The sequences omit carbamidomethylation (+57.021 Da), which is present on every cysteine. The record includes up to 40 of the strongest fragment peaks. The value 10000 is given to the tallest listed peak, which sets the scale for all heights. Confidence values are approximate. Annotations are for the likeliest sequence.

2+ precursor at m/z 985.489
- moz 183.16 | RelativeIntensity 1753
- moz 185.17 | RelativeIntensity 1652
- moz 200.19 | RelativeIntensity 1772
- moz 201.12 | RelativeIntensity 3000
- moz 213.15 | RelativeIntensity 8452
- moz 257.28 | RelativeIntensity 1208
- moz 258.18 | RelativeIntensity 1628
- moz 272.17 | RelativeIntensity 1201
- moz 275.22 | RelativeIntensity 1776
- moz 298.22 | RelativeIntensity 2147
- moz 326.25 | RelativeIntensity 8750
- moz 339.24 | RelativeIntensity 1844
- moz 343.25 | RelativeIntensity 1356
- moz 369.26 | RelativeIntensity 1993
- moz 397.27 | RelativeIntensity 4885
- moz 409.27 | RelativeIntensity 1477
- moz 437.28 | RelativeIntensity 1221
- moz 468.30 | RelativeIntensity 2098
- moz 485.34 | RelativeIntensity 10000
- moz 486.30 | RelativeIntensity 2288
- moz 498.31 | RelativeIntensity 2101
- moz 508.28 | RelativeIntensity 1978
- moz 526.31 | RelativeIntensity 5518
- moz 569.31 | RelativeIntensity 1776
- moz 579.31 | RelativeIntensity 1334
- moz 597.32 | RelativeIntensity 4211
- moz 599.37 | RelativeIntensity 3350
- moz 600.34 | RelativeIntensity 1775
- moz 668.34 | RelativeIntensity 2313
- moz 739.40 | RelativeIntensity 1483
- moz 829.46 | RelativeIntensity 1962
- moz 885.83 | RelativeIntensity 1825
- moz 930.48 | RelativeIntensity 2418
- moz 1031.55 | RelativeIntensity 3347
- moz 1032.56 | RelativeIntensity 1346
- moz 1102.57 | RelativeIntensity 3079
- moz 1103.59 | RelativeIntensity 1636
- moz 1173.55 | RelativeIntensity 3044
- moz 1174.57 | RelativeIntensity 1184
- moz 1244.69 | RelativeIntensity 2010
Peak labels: {"y2 +QK": 275.22, "y4 +PL": 485.34, "y5 +N": 599.37, "y7 +TE": 829.46, "y8 +T": 930.48, "y9 +T": 1031.55, "y10 +A": 1102.57, "y11 +A": 1173.55, "y12 +A": 1244.69, "b2 +AQ[Deamidated]": 201.12, "b3 +P": 298.22, "b5 +DL": 526.31, "b6 +A": 597.32, "y2-H2O": 257.28, "y2-NH3": 258.18, "y4-NH3": 468.30, "b2-H2O": 183.16, "b5-H2O": 508.28, "b6-H2O": 579.31, "a5": 498.31, "a6": 569.31, "y4 isotope": 486.30, "y9 isotope": 1032.56, "y10 isotope": 1103.59, "y11 isotope": 1174.57}
ID: AQ[Deamidated]PDLAEAAATTTENPLQK - fairly confident
Modifications: deamidation on Q2
Formula: C83H136N22O33
Monoisotopic mass: 1968.9640 Da
Explained intensity: 61%
Backbone bonds with an ion: 13 of 18
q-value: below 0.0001
Observed mass: 1968.963 Da

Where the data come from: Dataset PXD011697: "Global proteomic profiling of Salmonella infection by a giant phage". Experimental condition: organism: Salmonella enterica serovar Typhimurium; material: cells; medium: M9CA medium with glucose. The peptides result from digestion with trypsin. Instrument: Orbitrap Fusion Lumos. Low-resolution MS/MS; allow 0.5 m/z on fragment masses.